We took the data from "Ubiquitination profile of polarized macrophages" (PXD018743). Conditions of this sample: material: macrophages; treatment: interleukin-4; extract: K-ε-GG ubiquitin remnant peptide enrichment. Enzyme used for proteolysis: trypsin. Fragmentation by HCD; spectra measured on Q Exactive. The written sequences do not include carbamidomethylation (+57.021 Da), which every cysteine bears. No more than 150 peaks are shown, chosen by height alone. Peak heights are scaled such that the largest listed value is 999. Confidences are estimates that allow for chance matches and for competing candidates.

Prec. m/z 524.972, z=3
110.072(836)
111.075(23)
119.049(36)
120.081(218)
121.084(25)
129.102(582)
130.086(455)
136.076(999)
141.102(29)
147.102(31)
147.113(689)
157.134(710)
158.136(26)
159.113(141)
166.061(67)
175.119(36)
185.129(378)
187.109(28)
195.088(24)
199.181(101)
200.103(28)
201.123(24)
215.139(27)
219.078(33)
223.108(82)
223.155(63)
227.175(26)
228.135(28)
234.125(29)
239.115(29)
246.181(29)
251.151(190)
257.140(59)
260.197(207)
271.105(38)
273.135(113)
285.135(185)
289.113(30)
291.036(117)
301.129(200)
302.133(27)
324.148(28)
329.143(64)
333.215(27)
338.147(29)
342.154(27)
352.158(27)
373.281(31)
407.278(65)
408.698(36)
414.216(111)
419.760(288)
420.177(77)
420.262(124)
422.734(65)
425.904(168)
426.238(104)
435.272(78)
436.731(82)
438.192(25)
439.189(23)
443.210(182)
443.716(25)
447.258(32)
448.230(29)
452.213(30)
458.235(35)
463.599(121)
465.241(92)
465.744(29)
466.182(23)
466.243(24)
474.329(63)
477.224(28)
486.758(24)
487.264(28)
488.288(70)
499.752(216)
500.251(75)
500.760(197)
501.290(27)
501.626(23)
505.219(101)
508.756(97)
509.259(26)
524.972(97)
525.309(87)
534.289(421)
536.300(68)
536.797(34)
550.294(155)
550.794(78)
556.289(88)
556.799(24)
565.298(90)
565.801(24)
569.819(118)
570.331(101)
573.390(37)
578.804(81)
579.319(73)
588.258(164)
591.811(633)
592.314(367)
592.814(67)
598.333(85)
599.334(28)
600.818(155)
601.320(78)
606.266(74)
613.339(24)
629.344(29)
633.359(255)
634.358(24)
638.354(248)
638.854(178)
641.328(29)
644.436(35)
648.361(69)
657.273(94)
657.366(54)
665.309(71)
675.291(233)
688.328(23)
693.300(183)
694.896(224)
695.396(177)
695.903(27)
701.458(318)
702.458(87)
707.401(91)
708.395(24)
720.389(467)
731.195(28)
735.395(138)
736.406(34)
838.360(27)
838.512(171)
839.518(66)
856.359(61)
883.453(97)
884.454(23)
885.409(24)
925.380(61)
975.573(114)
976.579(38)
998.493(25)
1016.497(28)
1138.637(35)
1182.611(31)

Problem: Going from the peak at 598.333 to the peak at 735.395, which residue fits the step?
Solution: Peak-to-peak difference 137.062; matches histidine (H), residue mass 137.059.

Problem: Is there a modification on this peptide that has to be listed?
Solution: No.

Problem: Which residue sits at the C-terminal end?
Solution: Residue: lysine (K).

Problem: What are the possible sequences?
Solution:
#1 ALLHYHHGAVTLLK [99%]

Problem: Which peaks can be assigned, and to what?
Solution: 147.113 (y1), 260.197 (y2), 373.281 (y3), 474.329 (y4), 644.436 (y6), 701.458 (y7), 838.512 (y8), 419.760 (y8++), 975.573 (y9), 488.288 (y9++), 1138.637 (y10), 569.819 (y10++), 638.354 (y11++), 425.904 (y11+++), 694.896 (y12++), 463.599 (y12+++), 501.290 (y13+++), 185.129 (b2), 435.272 (b4), 598.333 (b5), 735.395 (b6), 436.731 (b7++), 465.241 (b8++), 550.294 (b10++), 600.818 (b11++), 657.366 (b12++), 129.102 (y1-H2O), 130.086 (y1-NH3), 629.344 (y11-H2O++), 1182.611 (b11-H2O), 591.811 (b11-H2O++), 648.361 (b12-H2O++), 157.134 (a2), 407.278 (a4), 707.401 (a6), 524.972 (prec+++), 195.088 (internal HG), 199.181 (internal LL-CO), 201.123 (internal VT), 215.139 (internal TL), 223.155 (internal LH-CO), 227.175 (internal LL), 228.135 (internal GAV), 251.151 (internal LH), 273.135 (internal HY-CO), 301.129 (internal HY), 414.216 (internal LHY), 438.192 (internal HYH), 110.072 (immonium H), 136.076 (immonium Y), 111.075 (immonium H isotope), 158.136 (a2 isotope), 302.133 (internal HY isotope), 420.262 (y8++ isotope), 426.238 (y11+++ isotope), 465.744 (b8++ isotope), 466.243 (b8++ 2nd isotope), 501.626 (y13+++ isotope), 525.309 (prec+++ isotope), 550.794 (b10++ isotope), 592.314 (b11-H2O++ isotope), 592.814 (b11-H2O++ 2nd isotope), 599.334 (b5 isotope), 601.320 (b11++ isotope), 638.854 (y11++ isotope), 695.396 (y12++ isotope), 695.903 (y12++ 2nd isotope), 702.458 (y7 isotope), 839.518 (y8 isotope), 976.579 (y9 isotope)